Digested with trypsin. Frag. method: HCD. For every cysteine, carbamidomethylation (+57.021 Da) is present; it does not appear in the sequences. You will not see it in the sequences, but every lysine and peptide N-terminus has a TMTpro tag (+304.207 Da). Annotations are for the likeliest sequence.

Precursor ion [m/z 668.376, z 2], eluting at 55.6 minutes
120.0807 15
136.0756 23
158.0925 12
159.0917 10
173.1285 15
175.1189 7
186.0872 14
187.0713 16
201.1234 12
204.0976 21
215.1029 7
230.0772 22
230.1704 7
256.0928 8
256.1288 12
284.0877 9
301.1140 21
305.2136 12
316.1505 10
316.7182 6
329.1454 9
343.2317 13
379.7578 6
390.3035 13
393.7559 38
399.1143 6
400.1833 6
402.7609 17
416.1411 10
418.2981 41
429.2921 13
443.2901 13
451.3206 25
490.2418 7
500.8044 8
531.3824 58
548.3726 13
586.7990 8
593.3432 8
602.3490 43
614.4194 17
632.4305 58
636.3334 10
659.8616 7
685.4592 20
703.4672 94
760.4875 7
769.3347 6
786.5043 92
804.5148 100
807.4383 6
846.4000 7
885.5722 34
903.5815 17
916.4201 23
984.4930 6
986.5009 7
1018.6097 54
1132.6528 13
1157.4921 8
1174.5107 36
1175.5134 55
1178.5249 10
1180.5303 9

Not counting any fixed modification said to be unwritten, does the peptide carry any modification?
None to report.

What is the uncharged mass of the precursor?
Taking the proton mass 1.00728 off the m/z and then multiplying by 2 gives 1334.737 Da.

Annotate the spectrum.
- y2 +AN, 204.0976
- b1 +I, 418.2981
- b2 +L, 531.3824
- b3 +T, 632.4305
- b4 +A, 703.4672
- b5 +T, 804.5148
- b6 +V, 903.5815
- b7 +D, 1018.6097
- b8 +N, 1132.6528
- y2-H2O, 186.0872
- y2-NH3, 187.0713
- y3-NH3, 301.1140
- y4-NH3, 416.1411
- b3-H2O, 614.4194
- b4-H2O, 685.4592
- b5-H2O, 786.5043
- b6-H2O, 885.5722
- a1, 390.3035
- p-NH3++, 659.8616
- int TV-CO, 173.1285
- int TV, 201.1234
- int VD, 215.1029
- int DN, 230.0772
- int TVD, 316.1505
- int VDN, 329.1454
- int VDNA, 400.1833
- cleaved tag, 305.2136

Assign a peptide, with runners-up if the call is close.
ILTATVDNAN
Certainty: confident, 99%

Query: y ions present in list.
y2.